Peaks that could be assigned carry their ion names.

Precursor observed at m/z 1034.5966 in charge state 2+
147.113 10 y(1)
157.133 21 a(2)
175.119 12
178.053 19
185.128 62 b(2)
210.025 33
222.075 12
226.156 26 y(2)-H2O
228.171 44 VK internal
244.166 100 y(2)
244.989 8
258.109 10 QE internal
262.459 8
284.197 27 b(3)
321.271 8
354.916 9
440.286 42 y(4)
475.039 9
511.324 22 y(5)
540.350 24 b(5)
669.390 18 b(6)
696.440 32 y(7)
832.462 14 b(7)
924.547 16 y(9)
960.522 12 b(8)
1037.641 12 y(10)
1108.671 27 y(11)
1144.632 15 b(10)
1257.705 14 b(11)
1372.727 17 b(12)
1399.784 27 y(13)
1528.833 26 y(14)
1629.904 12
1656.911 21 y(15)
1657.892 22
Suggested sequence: AIVKQEYQAILDGKAPVPK
Conf.: 0.99
Lower-ranked matches: none close
Modifications: none
Elemental formula: C95H158N24O27
Calculated monoisotopic mass: 2067.1728 Da
Matched intensity: 81%
Backbone bonds with an ion: 15 of 18
Source protein: Pentacotripeptide-repeat region of PRORP domain-containing protein (LtaPh_2017200, A0A640KET7)
Protein positions: 785-803
Taxon: Leishmania tarentolae
Residues whose order the peaks leave open: A1-I2, G13-K14, P16-V17

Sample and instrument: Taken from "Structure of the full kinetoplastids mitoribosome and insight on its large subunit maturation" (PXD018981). Species listed for the study: Leishmania tarentolae and Trypanosoma cruzi cruzi. Protease for the digest: trypsin. The instrument in this experiment was Q Exactive; ions were fragmented by HCD.